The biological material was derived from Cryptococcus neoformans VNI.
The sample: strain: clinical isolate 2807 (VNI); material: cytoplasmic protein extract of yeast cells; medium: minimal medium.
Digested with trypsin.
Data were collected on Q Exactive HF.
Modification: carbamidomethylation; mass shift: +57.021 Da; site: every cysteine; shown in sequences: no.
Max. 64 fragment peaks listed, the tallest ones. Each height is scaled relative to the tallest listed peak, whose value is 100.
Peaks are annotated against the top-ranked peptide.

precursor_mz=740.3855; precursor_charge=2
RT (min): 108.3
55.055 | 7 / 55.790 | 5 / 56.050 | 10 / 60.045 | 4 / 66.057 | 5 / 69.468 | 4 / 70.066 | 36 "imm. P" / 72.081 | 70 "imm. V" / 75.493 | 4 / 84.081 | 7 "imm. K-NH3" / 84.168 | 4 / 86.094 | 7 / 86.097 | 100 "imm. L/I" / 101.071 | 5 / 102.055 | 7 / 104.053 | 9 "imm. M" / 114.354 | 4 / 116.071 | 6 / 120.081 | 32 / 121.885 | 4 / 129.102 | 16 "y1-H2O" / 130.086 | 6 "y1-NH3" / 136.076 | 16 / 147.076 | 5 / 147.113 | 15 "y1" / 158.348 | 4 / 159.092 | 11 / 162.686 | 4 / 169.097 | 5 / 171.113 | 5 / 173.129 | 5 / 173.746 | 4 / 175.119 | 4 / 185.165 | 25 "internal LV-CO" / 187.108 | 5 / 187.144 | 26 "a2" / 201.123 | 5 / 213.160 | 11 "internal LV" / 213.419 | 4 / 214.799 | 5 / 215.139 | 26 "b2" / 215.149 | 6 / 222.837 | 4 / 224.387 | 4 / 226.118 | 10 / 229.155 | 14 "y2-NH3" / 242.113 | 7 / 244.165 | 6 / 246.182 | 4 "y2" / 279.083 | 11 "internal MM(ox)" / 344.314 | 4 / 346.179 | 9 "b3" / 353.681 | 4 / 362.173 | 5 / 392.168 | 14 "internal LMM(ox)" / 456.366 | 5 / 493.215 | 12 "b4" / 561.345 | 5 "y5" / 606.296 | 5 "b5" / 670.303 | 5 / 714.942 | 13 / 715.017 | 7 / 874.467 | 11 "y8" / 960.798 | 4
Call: TLMM(ox)LPTDMALVK
ID confidence: 70%
Close rivals: TLM(ox)MLPTDMALVK (25%)
Protein's organism: Cryptococcus neoformans